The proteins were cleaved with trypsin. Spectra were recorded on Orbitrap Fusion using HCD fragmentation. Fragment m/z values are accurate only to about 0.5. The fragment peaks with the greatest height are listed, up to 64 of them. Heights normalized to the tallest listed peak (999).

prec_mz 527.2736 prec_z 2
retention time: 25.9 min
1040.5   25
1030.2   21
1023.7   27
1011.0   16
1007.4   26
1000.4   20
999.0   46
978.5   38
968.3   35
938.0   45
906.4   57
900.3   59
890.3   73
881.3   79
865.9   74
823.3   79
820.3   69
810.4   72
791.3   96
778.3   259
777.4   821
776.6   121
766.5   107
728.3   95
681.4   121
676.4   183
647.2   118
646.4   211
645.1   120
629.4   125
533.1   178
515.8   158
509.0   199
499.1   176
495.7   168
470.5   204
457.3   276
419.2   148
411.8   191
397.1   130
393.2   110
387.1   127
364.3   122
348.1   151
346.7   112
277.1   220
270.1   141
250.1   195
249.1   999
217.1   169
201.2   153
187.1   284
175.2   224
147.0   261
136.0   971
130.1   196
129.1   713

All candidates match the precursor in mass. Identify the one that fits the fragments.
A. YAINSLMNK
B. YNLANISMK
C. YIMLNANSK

C fits best.

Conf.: secure
Marked peaks:
147.0 → y1
348.1 → y3
419.2 → y4
533.1 → y5
646.4 → y6
777.4 → y7
277.1 → b2
820.3 → b7
129.1 → y1-H2O
217.1 → y2-NH3
201.2 → y4-H2O++
249.1 → a2
647.2 → y6 iso1
778.3 → y7 iso1